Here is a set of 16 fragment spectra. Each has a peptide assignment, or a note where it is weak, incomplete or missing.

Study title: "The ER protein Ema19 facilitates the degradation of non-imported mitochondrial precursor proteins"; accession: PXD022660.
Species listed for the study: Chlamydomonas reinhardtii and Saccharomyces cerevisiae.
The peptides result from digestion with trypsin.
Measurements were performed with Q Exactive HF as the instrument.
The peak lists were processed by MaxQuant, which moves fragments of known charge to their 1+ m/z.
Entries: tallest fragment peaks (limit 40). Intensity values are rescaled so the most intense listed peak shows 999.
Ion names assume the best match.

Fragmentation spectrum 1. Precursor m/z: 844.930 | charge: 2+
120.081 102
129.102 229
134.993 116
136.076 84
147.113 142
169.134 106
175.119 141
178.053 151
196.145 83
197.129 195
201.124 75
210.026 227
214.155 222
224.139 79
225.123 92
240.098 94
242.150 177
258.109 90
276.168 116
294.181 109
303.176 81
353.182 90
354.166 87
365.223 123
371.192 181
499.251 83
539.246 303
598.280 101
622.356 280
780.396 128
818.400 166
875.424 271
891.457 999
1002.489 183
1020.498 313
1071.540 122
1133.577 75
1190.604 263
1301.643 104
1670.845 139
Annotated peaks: y1 at 147.113, y2 at 294.181, y6 at 622.356, y9 at 891.457, y10 at 1020.498, y11 at 1133.577, y12 at 1190.604, b2 at 242.150, b3 at 371.192, b4 at 499.251, y1-H2O at 129.102, y10-H2O at 1002.489, y13-NH3 at 1301.643, b2-H2O at 224.139, b2-NH3 at 225.123, b3-H2O at 353.182, b3-NH3 at 354.166, b5-NH3 at 539.246, b7-H2O at 780.396, a2 at 214.155, int EQ-H2O at 240.098, int EQ at 258.109, imm(F) at 120.081
Peptide: QLEQGIEPGDSGIAFK
ID confidence: 0.99
Molecular formula: C74H117N19O26 | Bonds covered: 9 of 15 | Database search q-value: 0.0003 | Protein match: ATP-dependent permease PDR12 (PDR12, Q02785) | Protein's organism: Saccharomyces cerevisiae

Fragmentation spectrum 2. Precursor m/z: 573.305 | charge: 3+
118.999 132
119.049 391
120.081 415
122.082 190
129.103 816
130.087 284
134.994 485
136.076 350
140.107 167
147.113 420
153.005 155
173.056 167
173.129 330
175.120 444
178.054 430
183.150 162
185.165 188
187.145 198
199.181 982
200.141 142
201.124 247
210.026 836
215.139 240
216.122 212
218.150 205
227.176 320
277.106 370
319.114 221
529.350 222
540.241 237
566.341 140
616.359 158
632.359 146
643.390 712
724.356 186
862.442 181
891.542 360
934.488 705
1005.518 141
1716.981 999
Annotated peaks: y1 at 147.113, y2 at 218.150, y6 at 724.356, y8 at 934.488, y9 at 1005.518, b2 at 227.176, y1-H2O at 129.103, y1-NH3 at 130.087, y2-H2O at 200.141, y2-NH3 at 201.124, a2 at 199.181, imm(Y) at 136.076
Peptide: LLENDKAPLDYDLAK
ID confidence: 0.90
Molecular formula: C77H124N18O26 | Bonds covered: 6 of 14 | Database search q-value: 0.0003 | Protein match: Glutamate--cysteine ligase (GSH1, P32477) | Protein's organism: Saccharomyces cerevisiae

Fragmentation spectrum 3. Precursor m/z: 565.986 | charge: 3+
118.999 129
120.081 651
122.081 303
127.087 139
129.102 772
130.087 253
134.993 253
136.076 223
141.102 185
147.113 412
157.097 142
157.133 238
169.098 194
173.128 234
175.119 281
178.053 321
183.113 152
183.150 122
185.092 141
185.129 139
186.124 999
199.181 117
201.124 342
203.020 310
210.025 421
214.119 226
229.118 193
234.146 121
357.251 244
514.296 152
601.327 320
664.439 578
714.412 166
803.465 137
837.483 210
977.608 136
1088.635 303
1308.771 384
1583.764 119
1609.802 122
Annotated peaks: y1 at 147.113, y3 at 357.251, y6 at 664.439, y9 at 977.608, y12 at 1308.771, b2 at 214.119, y1-H2O at 129.102, y1-NH3 at 130.087, a2 at 186.124, imm(F) at 120.081
Peptide: NVSSPSFNAKPPLPIK
ID confidence: 0.90
Molecular formula: C78H126N20O22 | Bonds covered: 6 of 15 | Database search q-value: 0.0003 | Protein match: Protein ECM25 (ECM25, P32525) | Protein's organism: Saccharomyces cerevisiae

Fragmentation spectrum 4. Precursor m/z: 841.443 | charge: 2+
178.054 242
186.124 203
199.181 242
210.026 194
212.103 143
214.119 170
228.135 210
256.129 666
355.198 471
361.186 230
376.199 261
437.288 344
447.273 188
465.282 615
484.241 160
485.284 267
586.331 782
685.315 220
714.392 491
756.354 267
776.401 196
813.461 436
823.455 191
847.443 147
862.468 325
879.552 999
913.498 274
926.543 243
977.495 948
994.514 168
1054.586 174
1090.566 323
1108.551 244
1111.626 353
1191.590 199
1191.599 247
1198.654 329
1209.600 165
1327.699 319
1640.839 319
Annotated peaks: y7 at 813.461, y8 at 926.543, b8 at 685.315, b9 at 756.354
Peptide: VADAEAGAAIPELEGIR
ID confidence: 0.60

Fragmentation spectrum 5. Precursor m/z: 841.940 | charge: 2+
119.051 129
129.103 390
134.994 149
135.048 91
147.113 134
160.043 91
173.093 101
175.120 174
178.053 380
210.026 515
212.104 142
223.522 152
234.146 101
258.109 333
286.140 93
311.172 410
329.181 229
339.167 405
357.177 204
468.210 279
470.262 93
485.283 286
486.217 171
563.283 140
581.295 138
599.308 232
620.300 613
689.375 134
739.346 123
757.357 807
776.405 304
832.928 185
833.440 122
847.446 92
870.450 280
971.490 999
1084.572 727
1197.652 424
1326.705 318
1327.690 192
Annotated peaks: y1 at 147.113, y2 at 234.146, y5 at 563.283, y6 at 620.300, y7 at 757.357, y8 at 870.450, y9 at 971.490, y10 at 1084.572, y11 at 1197.652, y12 at 1326.705, b3 at 258.109, b4 at 357.177, b5 at 486.217, b6 at 599.308, y1-H2O at 129.103, y7-H2O at 739.346, b4-H2O at 339.167, b5-H2O at 468.210, b6-H2O at 581.295, a2 at 173.093, a4 at 329.181, p-H2O++ at 832.928, p-NH3++ at 833.440, int GVE at 286.140
Peptide: EAGVELITLHGSQNSK
ID confidence: 0.99
Molecular formula: C71H119N21O26 | Bonds covered: 11 of 15 | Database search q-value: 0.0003 | Protein match: eIF-2-alpha kinase activator GCN1 (GCN1, P33892) | Protein's organism: Saccharomyces cerevisiae

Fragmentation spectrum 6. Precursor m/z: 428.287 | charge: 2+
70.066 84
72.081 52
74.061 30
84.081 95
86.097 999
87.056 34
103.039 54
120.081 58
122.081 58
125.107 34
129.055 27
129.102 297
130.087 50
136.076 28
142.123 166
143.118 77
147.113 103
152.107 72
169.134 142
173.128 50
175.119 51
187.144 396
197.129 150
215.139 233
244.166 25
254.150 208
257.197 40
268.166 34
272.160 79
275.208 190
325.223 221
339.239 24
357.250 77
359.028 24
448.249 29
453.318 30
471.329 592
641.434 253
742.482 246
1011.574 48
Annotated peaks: y1 at 147.113, y2 at 275.208, y4 at 471.329, y6 at 641.434, y7 at 742.482, b2 at 215.139, b3 at 272.160, y1-H2O at 129.102, y1-NH3 at 130.087, y2-H2O at 257.197, y3-NH3 at 357.250, y4-H2O at 453.318, b2-H2O at 197.129, b3-H2O at 254.150, a2 at 187.144, a3 at 244.166, int GIP at 268.166, int PVK at 325.223, imm(P) at 70.066, imm(V) at 72.081, imm(T) at 74.061, imm(K-NH3) at 84.081, imm(L/I) at 86.097
Peptide: LTGIPVKK
ID confidence: 0.99
Molecular formula: C40H74N10O10 | Bonds covered: 6 of 7 | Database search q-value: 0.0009 | Protein match: Heat shock protein 104 (HSP104, P31539) | Protein's organism: Saccharomyces cerevisiae

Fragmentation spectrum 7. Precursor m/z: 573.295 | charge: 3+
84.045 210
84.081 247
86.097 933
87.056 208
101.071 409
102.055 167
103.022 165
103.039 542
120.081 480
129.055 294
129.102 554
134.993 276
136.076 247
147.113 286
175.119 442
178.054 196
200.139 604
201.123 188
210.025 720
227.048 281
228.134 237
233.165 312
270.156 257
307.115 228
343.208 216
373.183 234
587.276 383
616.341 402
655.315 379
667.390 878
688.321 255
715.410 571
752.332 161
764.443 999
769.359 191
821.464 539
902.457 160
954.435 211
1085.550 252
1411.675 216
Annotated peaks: y1 at 175.119, y3 at 343.208, y6 at 667.390, y7 at 764.443, y8 at 821.464, b3 at 373.183, b6 at 655.315, b7 at 769.359, b9 at 954.435, b7-NH3 at 752.332, a1 at 102.055, imm(Q-NH3) at 84.045, imm(L/I) at 86.097, imm(N) at 87.056, imm(Q) at 101.071
Peptide: [Acetyl]-SSRPANNQGPPNLPAR
ID confidence: 0.99
Molecular formula: C71H116N26O24 | Bonds covered: 8 of 15 | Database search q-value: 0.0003 | Protein match: Pore membrane protein of 33 kDa (POM33, Q12164) | Protein's organism: Saccharomyces cerevisiae

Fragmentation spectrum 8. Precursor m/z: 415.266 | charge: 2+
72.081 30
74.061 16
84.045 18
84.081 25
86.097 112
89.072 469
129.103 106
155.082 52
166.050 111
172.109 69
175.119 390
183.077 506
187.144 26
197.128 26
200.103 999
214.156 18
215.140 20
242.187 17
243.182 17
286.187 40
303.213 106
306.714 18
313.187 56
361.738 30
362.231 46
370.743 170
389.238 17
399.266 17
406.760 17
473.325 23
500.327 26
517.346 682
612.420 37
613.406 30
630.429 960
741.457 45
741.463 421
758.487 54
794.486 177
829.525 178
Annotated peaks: y1 at 175.119, y2 at 303.213, y4 at 517.346, y5 at 630.429, y6 at 758.487, b2 at 200.103, b3 at 313.187, y2-NH3 at 286.187, y5-H2O at 612.420, y5-NH3 at 613.406, y5-H2O++ at 306.714, y6-NH3 at 741.463, y6-H2O++ at 370.743, b2-NH3 at 183.077, a2 at 172.109, p at 829.525, int LT-CO at 187.144, int LT-H2O at 197.128, int LT at 215.140, int LK at 242.187, imm(T) at 74.061, imm(Q-NH3) at 84.045, imm(K-NH3) at 84.081, imm(L/I) at 86.097
Peptide: AQLTLKR
ID confidence: 0.99
Molecular formula: C36H68N12O10 | Bonds covered: 5 of 6 | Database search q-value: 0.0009 | Protein match: Large ribosomal subunit protein eL42A (RPL42A, P0CX27) | Protein's organism: Saccharomyces cerevisiae

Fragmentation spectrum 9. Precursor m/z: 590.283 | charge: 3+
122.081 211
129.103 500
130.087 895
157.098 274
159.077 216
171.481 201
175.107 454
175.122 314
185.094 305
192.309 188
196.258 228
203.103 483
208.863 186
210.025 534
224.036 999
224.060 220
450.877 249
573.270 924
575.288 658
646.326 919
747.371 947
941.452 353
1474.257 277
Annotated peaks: y1 at 175.122, y5 at 575.288, y6 at 646.326, y7 at 747.371, y9 at 941.452, b2 at 203.103, b2-H2O at 185.094, a2 at 175.107, int VG-CO at 129.103, int VG at 157.098, int AS at 159.077
Peptide: TTSTNHSVGHTASQNAR
ID confidence: 0.90
Molecular formula: C69H113N27O28 | Bonds covered: 6 of 16 | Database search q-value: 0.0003 | Protein match: Target of rapamycin complex 1 subunit TCO89 (TCO89, Q08921) | Protein's organism: Saccharomyces cerevisiae

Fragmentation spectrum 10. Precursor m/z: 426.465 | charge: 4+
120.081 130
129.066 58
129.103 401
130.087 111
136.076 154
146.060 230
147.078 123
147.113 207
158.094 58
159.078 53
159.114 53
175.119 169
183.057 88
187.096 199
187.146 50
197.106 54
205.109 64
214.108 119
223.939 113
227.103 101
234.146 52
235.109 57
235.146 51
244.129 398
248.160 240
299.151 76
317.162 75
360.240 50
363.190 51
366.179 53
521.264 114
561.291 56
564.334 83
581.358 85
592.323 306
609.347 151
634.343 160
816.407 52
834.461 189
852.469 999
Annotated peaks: y1 at 147.113, y2 at 248.160, y3 at 363.190, b2 at 244.129, y1-H2O at 129.103, y1-NH3 at 130.087, b2-NH3 at 227.103, b3-H2O++ at 187.096, imm(F) at 120.081
Peptide: KDFNQAKHEEIDTK
ID confidence: 0.90
Molecular formula: C73H115N21O26 | Bonds covered: 4 of 13 | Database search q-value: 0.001

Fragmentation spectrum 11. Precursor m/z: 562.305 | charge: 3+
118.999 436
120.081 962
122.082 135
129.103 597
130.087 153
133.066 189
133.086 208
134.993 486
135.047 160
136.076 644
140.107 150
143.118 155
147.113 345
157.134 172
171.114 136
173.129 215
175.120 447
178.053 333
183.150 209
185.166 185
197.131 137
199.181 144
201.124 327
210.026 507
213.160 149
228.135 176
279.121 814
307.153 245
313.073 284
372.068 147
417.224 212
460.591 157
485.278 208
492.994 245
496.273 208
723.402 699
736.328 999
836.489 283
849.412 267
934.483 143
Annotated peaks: y1 at 147.113, y6 at 736.328, y7 at 849.412, b5 at 496.273, b7 at 723.402, b8 at 836.489, y1-H2O at 129.103, y1-NH3 at 130.087, a2 at 183.150
Peptide: IPIGDLNIITQDNMK
ID confidence: 0.90
Molecular formula: C73H125N19O24S | Bonds covered: 5 of 14 | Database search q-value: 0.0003 | Protein match: 5'-AMP-activated protein kinase subunit gamma (SNF4, P12904) | Protein's organism: Saccharomyces cerevisiae

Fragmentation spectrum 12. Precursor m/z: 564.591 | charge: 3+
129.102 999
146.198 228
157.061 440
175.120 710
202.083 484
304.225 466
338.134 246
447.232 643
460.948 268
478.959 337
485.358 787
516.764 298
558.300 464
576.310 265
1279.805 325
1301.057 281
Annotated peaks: y1 at 175.120, y4 at 447.232, y9++ at 516.764, b2 at 202.083
Peptide: SNNSQEINDKDNSAR
ID confidence: 0.90
Molecular formula: C64H106N24O30 | Bonds covered: 4 of 14 | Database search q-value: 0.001 | Protein match: EST/SMG-like protein 2 (ESL2, P36168) | Protein's organism: Saccharomyces cerevisiae

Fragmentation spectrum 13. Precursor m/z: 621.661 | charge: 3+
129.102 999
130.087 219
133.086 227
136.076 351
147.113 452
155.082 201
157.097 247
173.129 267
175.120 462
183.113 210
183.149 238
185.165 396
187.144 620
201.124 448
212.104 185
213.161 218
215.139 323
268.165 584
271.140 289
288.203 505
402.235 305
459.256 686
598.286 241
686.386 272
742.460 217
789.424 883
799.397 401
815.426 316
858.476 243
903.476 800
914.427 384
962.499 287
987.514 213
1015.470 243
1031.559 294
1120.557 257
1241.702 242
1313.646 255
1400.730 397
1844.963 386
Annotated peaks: y1 at 147.113, y4 at 402.235, y5 at 459.256, y7 at 686.386, y8 at 815.426, y9 at 962.499, y11 at 1120.557, y1-H2O at 129.102, y1-NH3 at 130.087, y2-NH3 at 201.124, y13-H2O at 1313.646, b2-H2O at 155.082, b3-H2O at 268.165
Peptide: ATLVFPNGTFENLGPSAK
ID confidence: 0.90
Molecular formula: C85H131N21O26 | Bonds covered: 7 of 17 | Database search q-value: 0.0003 | Protein match: Alanine/arginine aminopeptidase (AAP1, P37898) | Protein's organism: Saccharomyces cerevisiae

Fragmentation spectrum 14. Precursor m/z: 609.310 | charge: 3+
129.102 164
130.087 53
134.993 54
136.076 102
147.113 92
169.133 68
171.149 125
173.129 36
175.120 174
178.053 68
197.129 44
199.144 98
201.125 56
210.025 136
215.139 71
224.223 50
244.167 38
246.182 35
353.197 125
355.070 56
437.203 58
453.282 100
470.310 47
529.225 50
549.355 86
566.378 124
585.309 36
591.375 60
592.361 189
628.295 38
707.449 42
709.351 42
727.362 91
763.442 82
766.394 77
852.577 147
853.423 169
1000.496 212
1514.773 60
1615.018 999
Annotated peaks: y1 at 147.113, y2 at 246.182, y6 at 766.394, y7 at 853.423, y8 at 1000.496, b2 at 199.144, b7 at 727.362, y1-H2O at 129.102, y1-NH3 at 130.087, b7-H2O at 709.351, a2 at 171.149
Peptide: VVVEENGVFSNQFMVK
ID confidence: 0.90
Molecular formula: C82H128N20O25S | Bonds covered: 7 of 15 | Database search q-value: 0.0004 | Protein match: Histidine biosynthesis trifunctional protein (HIS4, P00815) | Protein's organism: Saccharomyces cerevisiae

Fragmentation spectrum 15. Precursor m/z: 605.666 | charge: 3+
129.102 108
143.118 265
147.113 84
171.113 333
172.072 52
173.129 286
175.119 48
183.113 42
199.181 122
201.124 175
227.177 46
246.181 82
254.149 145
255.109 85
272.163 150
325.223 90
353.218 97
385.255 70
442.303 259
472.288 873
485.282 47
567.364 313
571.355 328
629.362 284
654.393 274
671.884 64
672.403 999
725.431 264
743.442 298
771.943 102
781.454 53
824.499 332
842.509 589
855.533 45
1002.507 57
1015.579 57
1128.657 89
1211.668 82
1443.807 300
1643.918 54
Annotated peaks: y1 at 147.113, y2 at 246.181, y3++ at 173.129, y4 at 442.303, y9 at 1015.579, y10 at 1128.657, y12++ at 671.884, y13 at 1443.807, y14++ at 771.943, y15 at 1643.918, b2 at 172.072, y1-H2O at 129.102, b3-H2O at 255.109
Peptide: NGTVTVDLSDKKDPVVK
ID confidence: 0.99
Molecular formula: C78H135N21O28 | Bonds covered: 10 of 16 | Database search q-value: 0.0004 | Protein match: Uncharacterized protein YMR315W (YMR315W, Q04869) | Protein's organism: Saccharomyces cerevisiae

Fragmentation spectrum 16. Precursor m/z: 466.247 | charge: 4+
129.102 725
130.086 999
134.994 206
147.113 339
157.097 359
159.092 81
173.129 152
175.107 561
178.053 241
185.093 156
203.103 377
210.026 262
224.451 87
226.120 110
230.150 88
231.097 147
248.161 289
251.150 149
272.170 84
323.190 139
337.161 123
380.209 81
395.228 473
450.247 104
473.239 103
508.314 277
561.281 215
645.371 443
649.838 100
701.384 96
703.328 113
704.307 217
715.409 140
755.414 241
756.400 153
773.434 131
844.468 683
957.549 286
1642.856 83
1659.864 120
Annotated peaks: y1 at 147.113, y2 at 248.161, y3 at 395.228, y4 at 508.314, y5 at 645.371, y5++ at 323.190, y6 at 773.434, y7 at 844.468, y8 at 957.549, y14 at 1659.864, b2 at 203.103, y1-H2O at 129.102, y1-NH3 at 130.086, y2-H2O at 230.150, y6-H2O at 755.414, y6-NH3 at 756.400, y11-NH3++ at 649.838, y14-NH3 at 1642.856, b2-H2O at 185.093, a2 at 175.107, int TE at 231.097, int HI at 251.150, int AQH at 337.161, int IAQH at 450.247, int TDKQ at 473.239
Peptide: TTTDKQTEIAQHIFTK
ID confidence: 0.99
Molecular formula: C81H132N22O28 | Bonds covered: 9 of 15 | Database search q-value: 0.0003 | Protein match: Methionine--tRNA ligase, cytoplasmic (MES1, P00958) | Protein's organism: Saccharomyces cerevisiae